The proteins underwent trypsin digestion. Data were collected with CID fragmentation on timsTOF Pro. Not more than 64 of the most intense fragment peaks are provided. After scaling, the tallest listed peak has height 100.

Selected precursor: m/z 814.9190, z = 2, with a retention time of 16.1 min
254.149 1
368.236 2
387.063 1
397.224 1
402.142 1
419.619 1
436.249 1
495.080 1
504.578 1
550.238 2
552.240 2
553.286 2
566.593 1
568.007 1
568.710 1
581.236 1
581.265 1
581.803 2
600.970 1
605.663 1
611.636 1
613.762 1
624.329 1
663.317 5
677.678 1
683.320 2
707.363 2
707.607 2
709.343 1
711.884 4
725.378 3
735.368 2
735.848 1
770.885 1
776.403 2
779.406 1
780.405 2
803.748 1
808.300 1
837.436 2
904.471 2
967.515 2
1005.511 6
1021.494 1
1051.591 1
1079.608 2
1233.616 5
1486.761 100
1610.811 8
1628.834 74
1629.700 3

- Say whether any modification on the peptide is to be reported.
  Yes. Modification entry: oxidation on M14.

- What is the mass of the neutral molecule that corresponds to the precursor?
  The calculation (m/z − 1.00728) × 2 returns 1627.823 Da.

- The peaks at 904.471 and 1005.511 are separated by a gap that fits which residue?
  Spacing 101.040 -> threonine (T), residue mass 101.048.

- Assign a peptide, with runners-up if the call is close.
  AAPGVDLTQLLNNM(ox)R
ID confidence: near certain

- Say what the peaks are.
  550.238 (y4), 663.317 (y5), 776.403 (y6), 904.471 (y7), 1005.511 (y8), 1233.616 (y10), 1486.761 (y13), 779.406 (y14²⁺), 624.329 (b7), 725.378 (b8), 1079.608 (b11), 735.368 (y13-NH3²⁺), 770.885 (y14-NH3²⁺), 707.363 (b8-H2O), 1628.834 (precursor), 254.149 (int. PGV)

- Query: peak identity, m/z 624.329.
  Assignment for m/z 624.329: b7, i.e. the first 7 residues (AAPGVDL), charge 1+.

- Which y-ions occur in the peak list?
  y4, y5, y6, y7, y8, y10, y13 and y14.

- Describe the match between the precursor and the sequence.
  From the calculated m/z, 814.9249, an error of -7.2 ppm follows.